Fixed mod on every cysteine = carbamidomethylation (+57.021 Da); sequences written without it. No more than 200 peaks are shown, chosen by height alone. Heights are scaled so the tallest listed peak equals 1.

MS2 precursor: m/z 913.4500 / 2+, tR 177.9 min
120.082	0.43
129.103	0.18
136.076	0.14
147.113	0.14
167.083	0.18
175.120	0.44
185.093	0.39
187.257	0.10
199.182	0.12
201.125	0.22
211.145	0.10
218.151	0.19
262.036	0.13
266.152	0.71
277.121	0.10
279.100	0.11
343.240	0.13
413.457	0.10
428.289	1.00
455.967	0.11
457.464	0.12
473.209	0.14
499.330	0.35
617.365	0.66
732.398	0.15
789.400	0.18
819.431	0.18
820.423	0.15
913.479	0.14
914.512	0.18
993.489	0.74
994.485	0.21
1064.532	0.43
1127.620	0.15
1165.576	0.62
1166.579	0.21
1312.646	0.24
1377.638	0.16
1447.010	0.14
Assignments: immonium F = 120.08 | internal PS-18 = 167.08 | y1 = 175.12 | internal PS = 185.09 | y5 = 617.37 | y6 = 732.40 | y15-18(2+) = 789.40 | y7 = 819.43 | y9 = 993.49 | y9 M+1 = 994.49 | y10 = 1064.53 | y11 = 1165.58 | y11 M+1 = 1166.58 | y12 = 1312.65
Match: TEPSVFTASSSN[+0.9840]SELIR
Posterior probability: 0.99
Formula: C77H124N20O31 | Matched intensity: 50% | Backbone bonds with an ion: 8 of 16 | Organism: Homo sapiens | Measured neutral mass: 1824.885 Da | Order taken from the database: T1-V5, S13-I16

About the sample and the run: Taxonomy: Homo sapiens. Recorded for this sample: material: cell line. Proteins were subjected to digestion with trypsin. The peptide ions were fragmented by HCD.